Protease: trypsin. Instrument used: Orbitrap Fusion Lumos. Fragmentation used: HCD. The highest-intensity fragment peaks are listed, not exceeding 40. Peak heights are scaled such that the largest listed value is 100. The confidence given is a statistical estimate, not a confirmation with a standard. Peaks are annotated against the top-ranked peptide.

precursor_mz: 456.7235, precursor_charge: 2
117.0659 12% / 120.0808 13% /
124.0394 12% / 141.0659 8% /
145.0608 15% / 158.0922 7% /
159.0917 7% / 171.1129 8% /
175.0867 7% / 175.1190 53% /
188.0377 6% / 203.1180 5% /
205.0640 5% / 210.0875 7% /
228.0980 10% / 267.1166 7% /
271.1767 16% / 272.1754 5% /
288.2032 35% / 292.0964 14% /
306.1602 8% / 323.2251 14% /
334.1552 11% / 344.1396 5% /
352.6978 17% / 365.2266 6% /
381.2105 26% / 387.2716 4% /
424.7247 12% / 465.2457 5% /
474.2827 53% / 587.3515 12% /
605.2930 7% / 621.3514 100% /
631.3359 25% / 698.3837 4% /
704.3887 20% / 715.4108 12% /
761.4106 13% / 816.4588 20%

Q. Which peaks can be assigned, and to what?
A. 117.07 -> a_2+; 120.08 -> imm. F; 145.06 -> b_2+; 158.09 -> y_1-NH3+; 159.09 -> imm. W; 175.12 -> y_1+; 205.06 -> internal GM(+15.99); 228.10 -> b_3-CH4SO+; 271.18 -> y_2-NH3+; 288.20 -> y_2+; 292.10 -> b_3+; 306.16 -> internal FW-CO; 334.16 -> internal FW; 424.72 -> prec-CH4SO++; 474.28 -> y_3+; 621.35 -> y_4+; 704.39 -> y_5-CH4SO+; 761.41 -> y_6-CH4SO+

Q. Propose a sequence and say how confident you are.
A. SGM(+15.99)FWLR 99%

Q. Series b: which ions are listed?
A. b2 and b3.

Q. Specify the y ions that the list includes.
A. y1, y2, y3 and y4.

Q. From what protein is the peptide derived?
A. Cytochrome b-c1 complex subunit 1, mitochondrial (Uqcrc1, Q9CZ13), residues 473 to 479.